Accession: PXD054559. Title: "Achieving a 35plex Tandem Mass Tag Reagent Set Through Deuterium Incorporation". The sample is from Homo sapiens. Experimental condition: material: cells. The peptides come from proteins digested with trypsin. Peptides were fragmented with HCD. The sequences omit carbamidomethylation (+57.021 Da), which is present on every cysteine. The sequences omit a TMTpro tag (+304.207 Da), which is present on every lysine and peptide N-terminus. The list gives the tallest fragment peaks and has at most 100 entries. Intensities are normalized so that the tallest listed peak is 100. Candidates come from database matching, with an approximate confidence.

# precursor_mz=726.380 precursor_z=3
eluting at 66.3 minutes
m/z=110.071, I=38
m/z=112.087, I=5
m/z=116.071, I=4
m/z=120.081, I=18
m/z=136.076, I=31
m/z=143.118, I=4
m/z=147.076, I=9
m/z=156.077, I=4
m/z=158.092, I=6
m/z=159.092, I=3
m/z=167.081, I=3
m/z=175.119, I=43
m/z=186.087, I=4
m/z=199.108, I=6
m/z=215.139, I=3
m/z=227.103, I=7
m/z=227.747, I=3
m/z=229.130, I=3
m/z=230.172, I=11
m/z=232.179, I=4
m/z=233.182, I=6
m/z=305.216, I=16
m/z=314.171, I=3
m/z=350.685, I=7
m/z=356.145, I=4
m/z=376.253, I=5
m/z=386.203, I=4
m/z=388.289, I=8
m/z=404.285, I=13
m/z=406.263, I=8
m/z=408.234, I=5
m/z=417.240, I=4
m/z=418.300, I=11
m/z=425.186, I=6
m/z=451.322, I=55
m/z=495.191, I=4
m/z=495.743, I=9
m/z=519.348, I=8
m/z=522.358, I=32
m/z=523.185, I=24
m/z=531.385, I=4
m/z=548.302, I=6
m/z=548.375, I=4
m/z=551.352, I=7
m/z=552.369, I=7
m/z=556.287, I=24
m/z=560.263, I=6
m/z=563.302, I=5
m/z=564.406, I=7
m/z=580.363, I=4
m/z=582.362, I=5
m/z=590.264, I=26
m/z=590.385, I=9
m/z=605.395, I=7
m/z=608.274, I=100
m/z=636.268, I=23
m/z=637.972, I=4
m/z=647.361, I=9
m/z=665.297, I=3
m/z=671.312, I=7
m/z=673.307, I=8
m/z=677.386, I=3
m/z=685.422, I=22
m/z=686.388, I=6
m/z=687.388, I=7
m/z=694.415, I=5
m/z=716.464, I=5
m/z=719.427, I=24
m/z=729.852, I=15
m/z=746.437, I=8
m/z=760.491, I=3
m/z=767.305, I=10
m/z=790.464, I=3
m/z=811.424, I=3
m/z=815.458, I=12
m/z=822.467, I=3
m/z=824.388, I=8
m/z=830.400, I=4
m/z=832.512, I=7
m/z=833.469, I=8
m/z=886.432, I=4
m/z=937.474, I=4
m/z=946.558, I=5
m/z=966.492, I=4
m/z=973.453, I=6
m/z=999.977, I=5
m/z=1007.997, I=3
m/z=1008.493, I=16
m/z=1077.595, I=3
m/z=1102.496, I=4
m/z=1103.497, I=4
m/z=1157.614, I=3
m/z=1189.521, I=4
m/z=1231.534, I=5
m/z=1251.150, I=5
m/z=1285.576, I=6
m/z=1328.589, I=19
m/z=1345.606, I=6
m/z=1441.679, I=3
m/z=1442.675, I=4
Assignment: TLAELPEEYRDFYAR
Estimated probability: 99%
Mods: only the fixed ones | Bonds covered: 11 of 14 | From protein: tRNA wybutosine-synthesizing protein 5 (TYW5, A2RUC4) | Taxon: Homo sapiens | Stretches of unproven order: P6-E7, Y9-R10, F12-Y13
Ion assignments:
175.119	y1+
556.287	y4+
671.312	y5+
495.743	y7++
560.263	y8++
1345.606	y10+
673.307	y10++
729.852	y11++
886.432	y14++
406.263	b1+
519.348	b2+
590.385	b3+
719.427	b4+
832.512	b5+
811.424	b11++
966.492	b13++
158.092	y1-NH3+
229.130	y2-NH3+
973.453	y7-NH3+
1102.496	y8-NH3+
1231.534	y9-NH3+
1328.589	y10-NH3+
1441.679	y11-NH3+
314.171	internal LAE
356.145	internal PEE
112.087	imm. R-NH3
120.081	imm. F
136.076	imm. Y
305.216	intact tag
1103.497	y8-NH3+ 13C
1442.675	y11-NH3+ 13C